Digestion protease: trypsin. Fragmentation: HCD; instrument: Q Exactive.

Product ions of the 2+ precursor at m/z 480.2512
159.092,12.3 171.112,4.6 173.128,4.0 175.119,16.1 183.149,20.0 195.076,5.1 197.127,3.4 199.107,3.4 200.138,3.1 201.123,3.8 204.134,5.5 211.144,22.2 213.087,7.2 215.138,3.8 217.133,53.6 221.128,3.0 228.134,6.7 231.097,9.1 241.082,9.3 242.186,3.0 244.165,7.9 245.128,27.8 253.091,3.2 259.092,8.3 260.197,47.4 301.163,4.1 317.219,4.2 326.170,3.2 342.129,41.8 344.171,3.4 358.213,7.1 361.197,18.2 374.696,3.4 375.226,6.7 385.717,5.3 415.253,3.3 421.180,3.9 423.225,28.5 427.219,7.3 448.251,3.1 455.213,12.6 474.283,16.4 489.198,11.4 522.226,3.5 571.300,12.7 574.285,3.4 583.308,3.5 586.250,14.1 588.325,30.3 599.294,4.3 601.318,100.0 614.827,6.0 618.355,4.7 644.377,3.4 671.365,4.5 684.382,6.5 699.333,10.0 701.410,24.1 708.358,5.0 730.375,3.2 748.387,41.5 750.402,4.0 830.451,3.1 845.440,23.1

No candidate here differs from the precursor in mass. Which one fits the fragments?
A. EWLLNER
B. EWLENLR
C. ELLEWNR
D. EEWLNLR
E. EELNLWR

Option E: EELNLWR. Matched b and y fragment ions: 3 for A, 3 for B, 2 for C, 4 for D and 7 for E.

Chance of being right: 0.99
Assignments:
imm W: 159.09
y1: 175.12
a2: 231.10
b2-H2O: 241.08
b2: 259.09
y2-NH3: 344.17
y2: 361.20
y3: 474.28
y4-NH3: 571.30
y4: 588.33
y5-NH3: 684.38
y5: 701.41
y6: 830.45